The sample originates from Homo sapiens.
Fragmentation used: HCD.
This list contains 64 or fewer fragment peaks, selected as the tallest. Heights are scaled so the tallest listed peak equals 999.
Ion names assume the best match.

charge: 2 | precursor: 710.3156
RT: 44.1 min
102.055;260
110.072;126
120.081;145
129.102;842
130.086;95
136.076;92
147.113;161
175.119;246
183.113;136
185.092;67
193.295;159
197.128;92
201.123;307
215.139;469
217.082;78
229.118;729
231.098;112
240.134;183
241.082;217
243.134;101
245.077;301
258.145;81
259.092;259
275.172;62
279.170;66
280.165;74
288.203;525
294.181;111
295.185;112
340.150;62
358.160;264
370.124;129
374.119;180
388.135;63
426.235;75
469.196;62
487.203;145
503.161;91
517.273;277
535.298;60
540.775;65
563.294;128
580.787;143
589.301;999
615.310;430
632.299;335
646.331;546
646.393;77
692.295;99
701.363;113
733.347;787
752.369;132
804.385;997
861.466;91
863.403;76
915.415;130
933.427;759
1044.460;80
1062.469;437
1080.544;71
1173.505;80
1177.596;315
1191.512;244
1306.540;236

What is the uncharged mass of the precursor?
Take the m/z, subtract 1.00728, multiply what remains by 2, and you get 1418.617 Da.

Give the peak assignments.
175.119 y1 +R; 288.203 y2 +L; 517.273 y4 +ND; 632.299 y5 +D; 733.347 y6 +T; 804.385 y7 +A; 933.427 y8 +E; 1062.469 y9 +E; 1191.512 y10 +E; 1306.540 y11 +D; 229.118 b2 +LD; 358.160 b3 +E; 487.203 b4 +E; 915.415 y8-H2O; 1044.460 y9-H2O; 1173.505 y10-H2O; 340.150 b3-H2O; 469.196 b4-H2O; 201.123 a2; 217.082 int TD; 231.098 int EE-CO; 241.082 int EE-H2O; 245.077 int DE; 259.092 int EE; 370.124 int EEE-H2O; 374.119 int DEE; 388.135 int EEE; 503.161 int DEEE; 102.055 immonium E

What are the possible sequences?
LDEEEATDNDLR, probability 99%

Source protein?
Programmed cell death 6-interacting protein (PDCD6IP, Q8WUM4), residues 458 to 469.

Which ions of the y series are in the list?
y1, y2, y4, y5, y6, y7, y8, y9, y10 and y11.

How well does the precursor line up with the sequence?
theoretical_mz=710.3153; error=+0.4 ppm.